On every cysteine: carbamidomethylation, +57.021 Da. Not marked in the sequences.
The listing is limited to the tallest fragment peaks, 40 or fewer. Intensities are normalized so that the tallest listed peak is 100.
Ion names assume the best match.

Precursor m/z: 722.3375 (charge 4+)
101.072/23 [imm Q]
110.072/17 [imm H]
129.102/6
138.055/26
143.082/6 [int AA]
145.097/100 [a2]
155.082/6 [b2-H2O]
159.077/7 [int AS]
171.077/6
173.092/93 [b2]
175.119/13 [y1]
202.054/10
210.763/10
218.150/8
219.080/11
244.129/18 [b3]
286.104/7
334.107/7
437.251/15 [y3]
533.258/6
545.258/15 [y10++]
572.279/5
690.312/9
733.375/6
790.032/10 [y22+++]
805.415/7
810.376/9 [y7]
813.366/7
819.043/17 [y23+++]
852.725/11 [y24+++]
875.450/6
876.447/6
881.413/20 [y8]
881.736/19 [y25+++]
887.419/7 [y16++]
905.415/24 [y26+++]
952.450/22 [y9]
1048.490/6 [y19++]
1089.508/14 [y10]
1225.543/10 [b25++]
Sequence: TAASTSGSQGHQTQQQAQHAANSGDVYR (90%)
Modified residues: none
Monoisotopic mass: 2885.3037 Da
Bond coverage: 13 of 27
Measured neutral mass: 2885.321 Da
Termini: one end was not made by the enzyme
Order not shown by the fragments: T1-A2, G7-Q9, G10-Q12, T13-Q18, N22-D25, V26-Y27

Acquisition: The specimen is from Macrostomum lignano. Experimental condition: strain: DV1; material: tail tissue; extract: deglycosylated. Cleavage enzyme: trypsin. These are HCD spectra acquired on Q Exactive.